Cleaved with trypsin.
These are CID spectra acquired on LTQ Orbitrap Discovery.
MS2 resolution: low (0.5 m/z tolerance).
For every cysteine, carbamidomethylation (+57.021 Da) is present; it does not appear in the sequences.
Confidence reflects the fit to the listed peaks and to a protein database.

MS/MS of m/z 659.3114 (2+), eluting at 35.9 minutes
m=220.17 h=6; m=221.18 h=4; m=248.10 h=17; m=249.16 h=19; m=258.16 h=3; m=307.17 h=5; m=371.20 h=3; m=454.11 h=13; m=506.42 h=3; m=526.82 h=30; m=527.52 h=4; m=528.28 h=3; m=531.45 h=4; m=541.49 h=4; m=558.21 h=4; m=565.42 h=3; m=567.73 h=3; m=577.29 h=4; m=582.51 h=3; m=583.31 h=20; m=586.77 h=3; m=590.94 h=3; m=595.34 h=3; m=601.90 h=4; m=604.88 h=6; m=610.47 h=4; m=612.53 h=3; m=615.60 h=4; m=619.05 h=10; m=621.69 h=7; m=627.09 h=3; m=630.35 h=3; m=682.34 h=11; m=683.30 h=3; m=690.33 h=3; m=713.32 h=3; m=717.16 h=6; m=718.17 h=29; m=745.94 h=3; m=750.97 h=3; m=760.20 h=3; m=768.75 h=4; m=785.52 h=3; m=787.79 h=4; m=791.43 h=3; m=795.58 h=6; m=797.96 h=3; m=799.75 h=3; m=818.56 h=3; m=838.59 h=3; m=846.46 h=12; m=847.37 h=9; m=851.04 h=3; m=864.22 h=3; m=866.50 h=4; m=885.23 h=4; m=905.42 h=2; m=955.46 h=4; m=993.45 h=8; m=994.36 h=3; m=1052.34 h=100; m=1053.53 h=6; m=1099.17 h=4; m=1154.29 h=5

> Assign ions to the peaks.
| m/z | ion |
|---|---|
| 1052.34 | y8 |
| 526.82 | y8(2+) |
| 718.17 | b6-NH3 |
| 583.31 | y4 |
| 249.16 | b2-NH3 |
| 248.10 | b2-H2O |
| 454.11 | y3 |
| 846.46 | b7-H2O |
| 682.34 | y5 |
| 993.45 | b8-H2O |
| 1053.53 | y8+i |
| 307.17 | y2 |
| 955.46 | y7 |
| 683.30 | y5+i |

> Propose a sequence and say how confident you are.
QHPCLVEFCK (confidence 0.99)

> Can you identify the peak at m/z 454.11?
For m/z 454.11, the assignment is y3: the last 3 residues (FCK), charge 1+.